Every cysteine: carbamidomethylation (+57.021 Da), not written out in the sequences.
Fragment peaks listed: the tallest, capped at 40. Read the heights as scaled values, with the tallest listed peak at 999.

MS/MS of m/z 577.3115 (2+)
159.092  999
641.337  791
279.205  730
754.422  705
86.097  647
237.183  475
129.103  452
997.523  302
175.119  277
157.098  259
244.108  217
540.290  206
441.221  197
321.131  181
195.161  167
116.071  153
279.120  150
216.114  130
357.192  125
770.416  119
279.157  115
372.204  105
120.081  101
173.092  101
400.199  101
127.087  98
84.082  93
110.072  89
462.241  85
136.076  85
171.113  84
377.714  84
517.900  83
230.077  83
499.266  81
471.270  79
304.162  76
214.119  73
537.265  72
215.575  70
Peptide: (+43.01)-LGWLTVHER (confidence 0.85)
Matched intensity: 66% | Bonds covered: 8 of 8 | Taxon: Candidatus Nitrospira | Precursor neutral mass: 1152.608 Da
Explained peaks: y1 = 175.12, y2 = 304.16, y3 = 441.22, y4 = 540.29, y5 = 641.34, y6 = 754.42, y6²⁺ = 377.71, y8 = 997.52, y8²⁺ = 499.27, b1 = 157.10, b2 = 214.12, b3 = 400.20, y7-NH3²⁺ = 462.24, a1 = 129.10, a3 = 372.20, int. GW-CO = 216.11, int. GW = 244.11, int. GWL = 357.19, immonium L/I = 86.10, immonium H = 110.07, immonium W = 159.09

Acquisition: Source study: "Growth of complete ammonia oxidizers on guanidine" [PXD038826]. Sample: Candidatus Nitrospira inopinata. Proteomics of the comammox bacterium Nitrospira inopinata grown on guanidine or ammonium as sole substrate. The design compares protein expression between the two substrate treatments, with replicate cultures. Proteins were cut into peptides with trypsin. Peptides were fragmented with HCD and the spectra were recorded on Q Exactive HF.